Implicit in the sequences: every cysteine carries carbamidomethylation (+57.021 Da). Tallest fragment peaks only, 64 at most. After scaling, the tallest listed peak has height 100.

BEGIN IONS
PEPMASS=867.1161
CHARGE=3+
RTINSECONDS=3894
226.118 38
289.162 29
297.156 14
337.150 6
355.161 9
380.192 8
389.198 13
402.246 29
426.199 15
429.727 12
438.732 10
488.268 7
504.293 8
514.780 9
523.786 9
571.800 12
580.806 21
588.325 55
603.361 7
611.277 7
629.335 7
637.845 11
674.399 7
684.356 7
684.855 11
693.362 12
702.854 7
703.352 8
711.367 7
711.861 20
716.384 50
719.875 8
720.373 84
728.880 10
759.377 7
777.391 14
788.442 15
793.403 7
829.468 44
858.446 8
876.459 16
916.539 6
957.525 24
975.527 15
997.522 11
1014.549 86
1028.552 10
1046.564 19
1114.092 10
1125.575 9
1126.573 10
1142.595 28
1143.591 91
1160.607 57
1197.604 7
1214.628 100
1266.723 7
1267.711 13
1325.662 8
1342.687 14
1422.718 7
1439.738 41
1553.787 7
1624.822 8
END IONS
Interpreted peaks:
  289.162 y2 +NR
  402.246 y3 +L
  588.325 y4 +W
  716.384 y5 +Q
  829.468 y6 +L
  957.525 y7 +Q
  1014.549 y8 +G
  1143.591 y9 +E
  1214.628 y10 +A
  1342.687 y11 +Q
  1439.738 y12 +P
  720.373 y12 2+
  1553.787 y13 +N
  1624.822 y14 +A
  1114.092 y20 2+
  777.391 b7
  389.198 b7 2+
  876.459 b8 +V
  438.732 b8 2+
  975.527 b9 +V
  488.268 b9 2+
  1046.564 b10 +A
  523.786 b10 2+
  1160.607 b11 +N
  580.806 b11 2+
  629.335 b12 2+ +P
  693.362 b13 2+ +Q
  728.880 b14 2+ +A
  793.403 b15 2+ +E
  997.522 y8-NH3
  1125.575 y9-H2O
  1126.573 y9-NH3
  1197.604 y10-NH3
  1325.662 y11-NH3
  1422.718 y12-NH3
  711.367 y12-H2O 2+
  711.861 y12-NH3 2+
  355.161 b3-H2O
  759.377 b7-H2O
  380.192 b7-H2O 2+
  858.446 b8-H2O
  429.727 b8-H2O 2+
  1028.552 b10-H2O
  514.780 b10-H2O 2+
  1142.595 b11-H2O
  571.800 b11-H2O 2+
  684.356 b13-H2O 2+
  684.855 b13-NH3 2+
  719.875 b14-H2O 2+
  226.118 int(PQ)
  297.156 int(PQA)
  426.199 int(PQAE)
  504.293 int(PVAHV)
  603.361 int(PVAHVV)
  611.277 int(PQAEGQ)
Best candidate: [Acetyl]-SDKPVAHVVANPQAEGQLQWLNR
Confidence: 0.99
Alternatives: -
Chemical formula: C114H179N35O35
Calculated monoisotopic mass: 2598.3303 Da
Matched intensity: 94%
Bonds covered: 16 of 22
Protein: Tumor necrosis factor (TNF, P01375)
Taxon: Homo sapiens
Order not fixed by the main ion series: S1-K3, P4-H7, N22-R23

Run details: Source species: Homo sapiens. Sample details: strain: A549; material: cells; treatment: TNF-alpha; extract: FLAG-TNF receptor complex pull-down, in-gel digestion; method: SILAC labelling; fraction: 8. Fragmentation by HCD.